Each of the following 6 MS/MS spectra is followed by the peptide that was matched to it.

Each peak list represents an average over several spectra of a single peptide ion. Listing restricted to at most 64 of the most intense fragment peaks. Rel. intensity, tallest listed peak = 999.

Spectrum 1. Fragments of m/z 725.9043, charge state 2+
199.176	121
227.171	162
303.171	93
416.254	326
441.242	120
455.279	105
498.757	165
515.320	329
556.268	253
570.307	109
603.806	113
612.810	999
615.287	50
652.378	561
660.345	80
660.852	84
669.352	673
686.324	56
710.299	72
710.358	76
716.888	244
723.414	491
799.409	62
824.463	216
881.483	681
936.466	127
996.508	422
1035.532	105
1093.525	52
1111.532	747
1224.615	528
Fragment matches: y(2) +QR = 303.171, y(3) +L = 416.254, y(4) +V = 515.320, y(5) +H = 652.378, y(6) +A = 723.414, y(7) +T = 824.463, y(8) +G = 881.483, y(8)++ = 441.242, y(9) +D = 996.508, y(9)++ = 498.757, y(10) +D = 1111.532, y(10)++ = 556.268, y(11) +L = 1224.615, y(11)++ = 612.810, y(12)++ +L = 669.352, b(2) +IL = 227.171, b(4) +LD = 455.279, b(5) +D = 570.307, b(8) +GTA = 799.409, b(9) +H = 936.466, b(10) +V = 1035.532, y(10)-H2O = 1093.525, y(11)-H2O++ = 603.806, y(12)-H2O++ = 660.345, b(7)-H2O = 710.358, a(2) = 199.176, precursor-H2O++ = 716.888, y(12)-H2O++ M+1 = 660.852
Peptide: ILLDDGTAHVLQR (confident)
Modified residues: none
Calculated mass: 1449.7940 Da
Matched intensity: 98%
Cleavages seen: 11 of 12
Order not shown by the fragments: Q12-R13

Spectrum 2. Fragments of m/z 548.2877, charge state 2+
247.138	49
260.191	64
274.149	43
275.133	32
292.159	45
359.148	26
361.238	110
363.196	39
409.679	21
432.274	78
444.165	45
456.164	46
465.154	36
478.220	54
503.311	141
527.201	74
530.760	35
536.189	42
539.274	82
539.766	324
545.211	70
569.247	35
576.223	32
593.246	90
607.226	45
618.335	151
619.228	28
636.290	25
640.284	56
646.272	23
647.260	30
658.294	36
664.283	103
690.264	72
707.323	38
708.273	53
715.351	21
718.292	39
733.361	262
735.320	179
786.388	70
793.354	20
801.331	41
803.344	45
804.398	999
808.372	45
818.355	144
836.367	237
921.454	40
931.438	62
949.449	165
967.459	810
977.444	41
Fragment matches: y(2) +LK = 260.191, y(3) +T = 361.238, y(4) +A = 432.274, y(5) +A = 503.311, y(6) +D = 618.335, y(7) +D = 733.361, y(8) +A = 804.398, y(9) +Y = 967.459, b(2) +KY = 292.159, b(3) +A = 363.196, b(4) +D = 478.220, b(5) +D = 593.246, b(6) +A = 664.283, b(7) +A = 735.320, b(8) +T = 836.367, b(9) +L = 949.449, y(7)-H2O = 715.351, y(8)-H2O = 786.388, b(2)-H2O = 274.149, b(2)-NH3 = 275.133, b(5)-NH3 = 576.223, b(6)-H2O = 646.272, b(6)-NH3 = 647.260, b(7)-NH3 = 718.292, b(8)-H2O = 818.355, b(8)-H2O++ = 409.679, b(9)-H2O = 931.438, a(6) = 636.290, a(7) = 707.323, a(8) = 808.372, a(9) = 921.454, precursor-H2O++ = 539.274, precursor-NH3++ = 539.766, internal DAAT = 359.148, internal YADD = 465.154
Peptide: KYADDAATLK (confident)
Modified residues: none
Calculated mass: 1094.5608 Da
Matched intensity: 85%
Cleavages seen: 9 of 9
Protein's organism: Zea mays
Order not shown by the fragments: none

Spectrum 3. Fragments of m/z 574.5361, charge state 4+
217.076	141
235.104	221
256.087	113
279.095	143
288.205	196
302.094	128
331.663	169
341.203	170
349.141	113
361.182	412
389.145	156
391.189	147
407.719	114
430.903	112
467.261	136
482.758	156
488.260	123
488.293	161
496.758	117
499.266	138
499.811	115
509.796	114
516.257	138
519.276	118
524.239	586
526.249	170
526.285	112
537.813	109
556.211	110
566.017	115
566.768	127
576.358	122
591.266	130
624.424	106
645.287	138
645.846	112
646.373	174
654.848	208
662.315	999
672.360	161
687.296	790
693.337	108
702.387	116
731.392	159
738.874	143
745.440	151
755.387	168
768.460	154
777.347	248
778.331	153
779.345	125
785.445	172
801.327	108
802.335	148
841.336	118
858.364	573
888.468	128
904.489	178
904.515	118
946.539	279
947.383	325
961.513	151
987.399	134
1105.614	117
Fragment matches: y(3) +DAR = 361.182, y(4) +Y = 524.239, y(5) +Y = 687.296, y(6) +N = 801.327, y(7) +G = 858.364, y(8) +E = 987.399, b(8) = 904.515, b(10)++ +IG = 537.813, b(12)++ +FS = 654.848, y(7)-NH3 = 841.336, y(14)-H2O++ = 802.335, b(12)-H2O++ = 645.846, b(14)-H2O++ = 738.874
Peptide: HLKPPTMVIGFSEGNYYDAR (fairly confident)
Modified residues: none
Calculated mass: 2294.1154 Da
Matched intensity: 30%
Cleavages seen: 8 of 19
Order not shown by the fragments: H1-V8, I9-G10, F11-S12, D18-R20

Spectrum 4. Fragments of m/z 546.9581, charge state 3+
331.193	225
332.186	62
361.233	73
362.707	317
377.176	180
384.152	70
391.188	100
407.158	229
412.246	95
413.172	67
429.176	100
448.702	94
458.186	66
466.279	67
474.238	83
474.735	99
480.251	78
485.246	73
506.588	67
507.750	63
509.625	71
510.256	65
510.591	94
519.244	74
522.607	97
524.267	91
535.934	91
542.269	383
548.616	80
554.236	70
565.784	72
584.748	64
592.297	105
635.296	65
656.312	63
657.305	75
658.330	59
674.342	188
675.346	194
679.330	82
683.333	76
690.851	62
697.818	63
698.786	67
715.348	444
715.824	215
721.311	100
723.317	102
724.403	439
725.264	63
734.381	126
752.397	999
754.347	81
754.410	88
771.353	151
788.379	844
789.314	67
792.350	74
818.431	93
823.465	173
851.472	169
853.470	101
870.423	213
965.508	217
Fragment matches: y(3) +PSK = 331.193, y(6) +QSQ = 674.342, y(7) +N = 788.379, b(4) = 485.246, b(5) +G = 542.269, b(7) +PL = 752.397, b(8) +V = 851.472, b(9) +N = 965.508, y(6)-NH3 = 657.305, y(7)-NH3 = 771.353, y(8)-NH3 = 870.423, b(5)-H2O = 524.267, b(7)-H2O = 734.381, b(9)-NH3++ = 474.735, a(7) = 724.403, a(8) = 823.465
Peptide: IFHSGPLVNQSQPSK (fairly confident)
Modified residues: none
Calculated mass: 1637.8526 Da
Matched intensity: 48%
Cleavages seen: 6 of 14
Order not shown by the fragments: I1-S4, P6-L7, Q10-Q12, P13-K15

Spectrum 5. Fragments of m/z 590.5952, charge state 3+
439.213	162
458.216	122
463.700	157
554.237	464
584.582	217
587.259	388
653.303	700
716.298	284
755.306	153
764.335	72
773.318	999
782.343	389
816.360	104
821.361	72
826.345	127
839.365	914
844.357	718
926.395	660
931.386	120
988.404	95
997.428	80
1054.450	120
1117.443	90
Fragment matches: y(3) +YEK = 439.213, y(4) +D = 554.237, y(5) +V = 653.303, y(6) +E = 782.343, y(7) +G = 839.365, y(8) +S = 926.395, y(8)++ = 463.700, y(9) +A = 997.428, y(10) +G = 1054.450, b(4) = 458.216, b(5) +E = 587.259, b(6) +E = 716.298, b(7) +G = 773.318, b(8) +A = 844.357, b(9) +S = 931.386, b(10) +G = 988.404, b(11) +E = 1117.443, y(6)-H2O = 764.335, b(7)-H2O = 755.306, b(8)-H2O = 826.345, a(8) = 816.360, precursor-H2O+++ = 584.582
Peptide: KAEEEEGASGEVDYEK (confident)
Modified residues: none
Calculated mass: 1768.7639 Da
Matched intensity: 99%
Cleavages seen: 10 of 15
Order not shown by the fragments: K1-E4, Y14-K16

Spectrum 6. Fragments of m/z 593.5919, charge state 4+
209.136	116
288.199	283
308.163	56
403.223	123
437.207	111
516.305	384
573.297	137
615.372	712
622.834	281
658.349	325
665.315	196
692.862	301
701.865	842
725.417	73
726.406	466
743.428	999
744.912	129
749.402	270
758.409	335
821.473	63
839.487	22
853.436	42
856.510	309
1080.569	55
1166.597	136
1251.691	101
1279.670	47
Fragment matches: y(2) +LR = 288.199, y(3) +D = 403.223, y(4) +I = 516.305, y(5) +V = 615.372, y(6) +Q = 743.428, y(7) +L = 856.510, b(4) = 437.207, b(6) +LD = 665.315, b(11)++ = 573.297, b(12)++ +V = 622.834, b(13)++ +A = 658.349, b(14)++ +S = 701.865, b(15)++ +L = 758.409, y(6)-H2O = 725.417, y(6)-NH3 = 726.406, y(7)-NH3 = 839.487, b(14)-H2O++ = 692.862, b(15)-H2O++ = 749.402, a(2) = 209.136
Peptide: HVAELDLRPGGVASLLQVIDLR (confident)
Modified residues: none
Calculated mass: 2370.3383 Da
Matched intensity: 91%
Cleavages seen: 12 of 21
Order not shown by the fragments: H1-E4, L5-D6, L7-G11, L21-R22

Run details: Sample source (organism): Zea mays. For these spectra the fragmentation method was CID.